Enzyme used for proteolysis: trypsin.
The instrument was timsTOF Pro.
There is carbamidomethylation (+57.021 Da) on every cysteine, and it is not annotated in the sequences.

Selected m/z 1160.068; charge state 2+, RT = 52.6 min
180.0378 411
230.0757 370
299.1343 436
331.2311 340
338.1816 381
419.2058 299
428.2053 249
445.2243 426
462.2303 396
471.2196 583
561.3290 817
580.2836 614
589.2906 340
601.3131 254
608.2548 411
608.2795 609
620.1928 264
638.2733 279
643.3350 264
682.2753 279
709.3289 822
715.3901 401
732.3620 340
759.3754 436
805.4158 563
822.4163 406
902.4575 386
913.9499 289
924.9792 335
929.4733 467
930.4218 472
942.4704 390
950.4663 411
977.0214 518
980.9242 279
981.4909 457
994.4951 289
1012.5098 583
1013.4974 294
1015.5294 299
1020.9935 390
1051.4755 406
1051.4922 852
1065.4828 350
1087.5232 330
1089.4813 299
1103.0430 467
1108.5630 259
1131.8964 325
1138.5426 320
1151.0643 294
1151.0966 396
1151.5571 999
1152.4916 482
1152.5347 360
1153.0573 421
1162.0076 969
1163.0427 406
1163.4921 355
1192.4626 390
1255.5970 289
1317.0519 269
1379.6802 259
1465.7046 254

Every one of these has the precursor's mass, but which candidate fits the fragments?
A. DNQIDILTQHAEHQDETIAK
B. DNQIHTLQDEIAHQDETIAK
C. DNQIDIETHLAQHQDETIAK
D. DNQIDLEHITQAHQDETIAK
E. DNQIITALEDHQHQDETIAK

B
A count of matched b and y ions gives 6 for A, 12 for B, 6 for C, 7 for D and 6 for E.

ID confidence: 99%
Matched peaks:
| m/z | ion |
|---|---|
| 1151.5571 | parent-NH3++ |
| 1051.4922 | b18++ |
| 709.3289 | b6 |
| 561.3290 | y5 |
| 580.2836 | a5 |
| 608.2795 | b5 |
| 471.2196 | b4 |
| 1012.5098 | y9 |
| 981.4909 | y17++ |
| 950.4663 | b8 |
| 822.4163 | b7 |
| 230.0757 | b2 |
| 1065.4828 | b9 |
| 331.2311 | y3 |
| 1151.0643 | parent-H2O++ |
| 994.4951 | y9-H2O |
| 1108.5630 | y10-NH3 |